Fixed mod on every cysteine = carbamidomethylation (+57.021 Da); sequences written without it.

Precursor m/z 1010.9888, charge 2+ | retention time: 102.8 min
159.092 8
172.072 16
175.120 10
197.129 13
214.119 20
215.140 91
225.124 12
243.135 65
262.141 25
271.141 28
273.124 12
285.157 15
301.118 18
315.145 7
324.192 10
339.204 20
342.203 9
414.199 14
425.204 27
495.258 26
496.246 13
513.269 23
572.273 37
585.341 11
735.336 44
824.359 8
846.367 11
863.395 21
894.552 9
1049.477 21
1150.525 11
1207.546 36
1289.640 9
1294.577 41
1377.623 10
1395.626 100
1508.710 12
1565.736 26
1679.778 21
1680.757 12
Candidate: EIVNGITSGTWQYFYDK
Probability: 0.99
Modified residues: none
Calculated mass: 2019.9578 Da
Mass error: +2.6 ppm
Explained intensity: 85%
Observed mass: 2019.963 Da
Fragment assignments: imm. W at 159.092, internal NG at 172.072, internal VN at 214.119, a2 at 215.140, b2-H2O at 225.124, b2 at 243.135, y2 at 262.141, internal VNG at 271.141, internal NGI at 285.157, internal WQ at 315.145, b3-H2O at 324.192, b3 at 342.203, y3 at 425.204, b5-H2O at 495.258, b5-NH3 at 496.246, b5 at 513.269, y4 at 572.273, y5 at 735.336, y6-NH3 at 846.367, y6 at 863.395, y7 at 1049.477, y8 at 1150.525, y9 at 1207.546, y10 at 1294.577, y11-H2O at 1377.623, y11 at 1395.626, y12 at 1508.710, y13 at 1565.736, y14 at 1679.778

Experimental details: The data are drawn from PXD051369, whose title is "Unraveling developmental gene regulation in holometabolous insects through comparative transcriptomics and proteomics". The analysed material came from Bombyx mori. Experimental condition: material: whole animal; time: pupa, day 3 post-pupation; stage: pupa. The peptides result from digestion with trypsin. Instrument: Orbitrap Exploris 480; fragmentation: HCD.